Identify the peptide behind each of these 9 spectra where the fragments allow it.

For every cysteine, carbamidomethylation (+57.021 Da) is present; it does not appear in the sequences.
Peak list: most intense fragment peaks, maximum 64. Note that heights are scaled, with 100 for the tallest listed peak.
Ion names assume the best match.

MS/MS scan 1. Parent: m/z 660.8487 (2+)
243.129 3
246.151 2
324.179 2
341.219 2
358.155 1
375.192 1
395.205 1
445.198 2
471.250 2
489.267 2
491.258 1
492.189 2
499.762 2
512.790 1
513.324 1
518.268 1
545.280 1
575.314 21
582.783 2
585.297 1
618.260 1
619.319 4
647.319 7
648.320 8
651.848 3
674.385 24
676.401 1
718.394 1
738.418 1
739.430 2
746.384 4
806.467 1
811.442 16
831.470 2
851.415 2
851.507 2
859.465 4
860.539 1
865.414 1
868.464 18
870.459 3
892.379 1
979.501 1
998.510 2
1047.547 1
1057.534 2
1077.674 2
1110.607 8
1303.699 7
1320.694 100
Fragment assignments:
mz,ion
575.314,y5
674.385,y6
811.442,y7
868.464,y8
647.319,b6
746.384,b7
859.465,b8
979.501,y9-18
1057.534,b10-18
619.319,a6
831.470,a8
651.848,p-18(2+)
1320.694,p
Best match: [-17.0265]-QVLEGHVLSEAR, probability 99%

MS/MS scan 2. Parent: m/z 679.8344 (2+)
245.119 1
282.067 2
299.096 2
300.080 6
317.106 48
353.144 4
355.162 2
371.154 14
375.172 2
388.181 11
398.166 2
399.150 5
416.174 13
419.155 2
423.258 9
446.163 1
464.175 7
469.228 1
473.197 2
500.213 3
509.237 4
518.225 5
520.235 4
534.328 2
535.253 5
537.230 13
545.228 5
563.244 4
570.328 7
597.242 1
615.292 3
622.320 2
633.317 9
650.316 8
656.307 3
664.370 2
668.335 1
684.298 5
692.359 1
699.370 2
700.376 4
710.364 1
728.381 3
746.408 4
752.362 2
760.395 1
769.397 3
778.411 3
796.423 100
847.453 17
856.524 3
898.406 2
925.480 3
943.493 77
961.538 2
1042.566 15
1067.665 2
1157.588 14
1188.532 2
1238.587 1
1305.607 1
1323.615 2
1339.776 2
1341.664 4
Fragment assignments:
mz,ion
668.335,y5
796.423,y6
563.244,b5
650.316,y5-18
778.411,y6-18
371.154,b4-64
545.228,b5-18
388.181,b7-17(2+)
469.228,b8-18(2+)
535.253,a5
Best match: AM[+15.9949]ESKKTYEQK, probability 60%; alternatively something else, probability 40%

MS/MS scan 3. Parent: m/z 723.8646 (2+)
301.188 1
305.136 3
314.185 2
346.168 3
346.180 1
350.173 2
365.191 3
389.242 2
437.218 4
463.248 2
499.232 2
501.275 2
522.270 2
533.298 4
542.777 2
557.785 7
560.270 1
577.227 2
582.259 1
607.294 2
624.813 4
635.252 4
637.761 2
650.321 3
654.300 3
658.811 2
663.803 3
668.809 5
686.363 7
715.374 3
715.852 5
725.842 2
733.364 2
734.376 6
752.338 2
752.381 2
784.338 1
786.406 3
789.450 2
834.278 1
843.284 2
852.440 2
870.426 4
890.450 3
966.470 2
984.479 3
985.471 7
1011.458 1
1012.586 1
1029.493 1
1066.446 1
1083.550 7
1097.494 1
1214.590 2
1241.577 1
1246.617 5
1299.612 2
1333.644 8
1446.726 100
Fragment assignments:
mz,ion
533.298,y5
733.364,y7
870.426,y8
984.479,y9
1083.550,y10
1246.617,y11
1333.644,y12
463.248,b4
607.294,b11(2+)
715.374,y7-18
966.470,y9-18
658.811,y12-17(2+)
346.180,b3-18
560.270,b5-17
1011.458,b9-18
1446.726,p
Best match: LSYVNHAEDLASK, probability 99%

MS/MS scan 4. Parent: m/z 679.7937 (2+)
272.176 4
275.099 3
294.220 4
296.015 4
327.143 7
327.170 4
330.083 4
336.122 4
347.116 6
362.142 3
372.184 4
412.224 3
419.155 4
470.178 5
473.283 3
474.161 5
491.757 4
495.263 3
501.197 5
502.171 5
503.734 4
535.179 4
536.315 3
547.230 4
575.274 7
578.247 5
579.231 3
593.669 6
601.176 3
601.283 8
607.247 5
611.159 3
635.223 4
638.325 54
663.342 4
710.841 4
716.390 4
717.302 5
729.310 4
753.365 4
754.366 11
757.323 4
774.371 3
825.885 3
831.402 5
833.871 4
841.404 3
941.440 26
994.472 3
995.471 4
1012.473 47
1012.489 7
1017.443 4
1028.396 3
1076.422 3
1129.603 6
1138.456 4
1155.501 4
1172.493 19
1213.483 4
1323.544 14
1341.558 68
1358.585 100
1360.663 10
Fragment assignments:
mz,ion
412.224,y3
638.325,y5
753.365,y6
941.440,y8
1012.473,y9
1172.493,y10
347.116,b2
994.472,y9-18
578.247,y10-17(2+)
501.197,b4-18
1358.585,p
995.471,y9-18 13C
Best match: WCATSDPEQHK, probability 99%

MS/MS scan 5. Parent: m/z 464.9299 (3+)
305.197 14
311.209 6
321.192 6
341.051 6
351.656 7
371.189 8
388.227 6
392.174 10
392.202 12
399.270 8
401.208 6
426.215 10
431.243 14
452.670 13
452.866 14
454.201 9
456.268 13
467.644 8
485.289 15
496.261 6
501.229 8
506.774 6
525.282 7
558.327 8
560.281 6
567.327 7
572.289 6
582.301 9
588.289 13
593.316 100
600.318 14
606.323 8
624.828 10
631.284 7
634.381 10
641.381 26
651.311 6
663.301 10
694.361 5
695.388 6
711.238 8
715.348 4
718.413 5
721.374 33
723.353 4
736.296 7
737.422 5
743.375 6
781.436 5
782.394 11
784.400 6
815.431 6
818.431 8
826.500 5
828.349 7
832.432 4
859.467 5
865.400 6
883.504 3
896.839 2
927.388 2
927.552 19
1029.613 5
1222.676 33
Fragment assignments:
mz,ion
431.243,y3
641.381,y5
321.192,y5(2+)
826.500,y7
927.552,y8
1222.676,y11
832.432,b9-17
Best match: GIGHTTGKPLHFK, probability 90%

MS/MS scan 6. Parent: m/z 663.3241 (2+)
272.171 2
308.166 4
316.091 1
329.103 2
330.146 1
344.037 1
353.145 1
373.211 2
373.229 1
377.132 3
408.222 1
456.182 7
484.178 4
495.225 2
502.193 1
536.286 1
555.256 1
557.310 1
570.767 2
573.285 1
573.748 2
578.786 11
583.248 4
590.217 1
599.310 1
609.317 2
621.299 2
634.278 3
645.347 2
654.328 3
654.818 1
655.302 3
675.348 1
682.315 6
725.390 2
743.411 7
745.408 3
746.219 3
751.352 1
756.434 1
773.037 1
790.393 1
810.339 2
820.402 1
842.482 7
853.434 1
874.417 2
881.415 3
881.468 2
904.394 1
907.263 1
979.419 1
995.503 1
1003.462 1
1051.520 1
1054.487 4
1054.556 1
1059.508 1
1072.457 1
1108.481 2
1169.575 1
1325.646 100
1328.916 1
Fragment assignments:
mz,ion
272.171,y2
557.310,y5
743.411,y7
842.482,y8
484.178,b5
583.248,b6
682.315,b7
1054.487,b11
725.390,y7-18
329.103,b4-18
456.182,a5
555.256,a6
654.328,p-18(2+)
654.818,p-17(2+)
1325.646,p
Best match: GDSSHVVSEGVPR, probability 90%

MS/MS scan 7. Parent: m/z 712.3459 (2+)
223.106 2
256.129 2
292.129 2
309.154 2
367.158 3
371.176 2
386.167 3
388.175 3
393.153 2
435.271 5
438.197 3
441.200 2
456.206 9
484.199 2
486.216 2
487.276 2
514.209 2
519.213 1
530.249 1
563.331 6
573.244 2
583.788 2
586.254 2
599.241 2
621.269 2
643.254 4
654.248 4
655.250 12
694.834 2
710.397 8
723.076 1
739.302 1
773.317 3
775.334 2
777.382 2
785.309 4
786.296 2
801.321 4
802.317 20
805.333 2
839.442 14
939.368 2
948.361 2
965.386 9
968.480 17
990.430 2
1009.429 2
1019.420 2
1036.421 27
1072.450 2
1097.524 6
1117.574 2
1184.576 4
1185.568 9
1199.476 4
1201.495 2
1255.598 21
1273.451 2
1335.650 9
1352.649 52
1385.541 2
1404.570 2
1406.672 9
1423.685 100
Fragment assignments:
mz,ion
435.271,y3
563.331,y4
710.397,y5
839.442,y6
968.480,y7
1097.524,y8
1184.576,y9
1255.598,y10
1352.649,y11
456.206,b5
309.154,b4-18
438.197,b5-18
1423.685,p
256.129,int(PAS)
643.254,int(PASEEE)
Best match: APASEEEFQFLR, probability 99%

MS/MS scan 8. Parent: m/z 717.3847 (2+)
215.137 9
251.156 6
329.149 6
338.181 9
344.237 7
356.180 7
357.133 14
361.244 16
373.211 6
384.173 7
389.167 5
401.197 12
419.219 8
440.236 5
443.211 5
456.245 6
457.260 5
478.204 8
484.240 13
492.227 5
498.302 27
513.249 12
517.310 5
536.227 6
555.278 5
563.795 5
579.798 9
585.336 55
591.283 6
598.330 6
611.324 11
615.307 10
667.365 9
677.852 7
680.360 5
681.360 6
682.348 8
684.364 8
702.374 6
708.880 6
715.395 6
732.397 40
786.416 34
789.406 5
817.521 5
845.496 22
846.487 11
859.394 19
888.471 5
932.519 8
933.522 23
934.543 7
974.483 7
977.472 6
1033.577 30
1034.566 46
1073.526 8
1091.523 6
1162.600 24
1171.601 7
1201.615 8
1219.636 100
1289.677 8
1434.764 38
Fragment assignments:
mz,ion
361.244,y3
498.302,y4
585.336,y5
732.397,y6
845.496,y7
932.519,y8
1033.577,y9
1162.600,y10
1219.636,y11
215.137,b2
401.197,b4
702.374,b7
1073.526,b10
1201.615,y11-18
484.240,b5-18
684.364,b7-18
373.211,a4
708.880,p-17(2+)
338.181,int(SHL)
Best match: TLGETSLFSHLTK, probability 99%

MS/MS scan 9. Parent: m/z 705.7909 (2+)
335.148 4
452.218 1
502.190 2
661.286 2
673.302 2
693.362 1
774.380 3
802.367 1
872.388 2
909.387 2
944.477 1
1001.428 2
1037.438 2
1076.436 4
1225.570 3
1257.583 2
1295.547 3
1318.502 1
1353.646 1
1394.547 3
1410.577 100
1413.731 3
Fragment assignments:
mz,ion
335.148,y2
909.387,y7
1295.547,y10
502.190,b4
1076.436,b9
1410.577,p
Best match: DRDDSLVCDCR, probability 90%

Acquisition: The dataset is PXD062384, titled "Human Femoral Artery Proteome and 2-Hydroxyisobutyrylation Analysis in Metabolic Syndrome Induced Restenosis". The origin of the sample is Homo sapiens. The proteins had been digested by trypsin. MS instrument: timsTOF Pro. Multiply charged fragments may be listed at their singly charged m/z, since the data were charge-deconvoluted.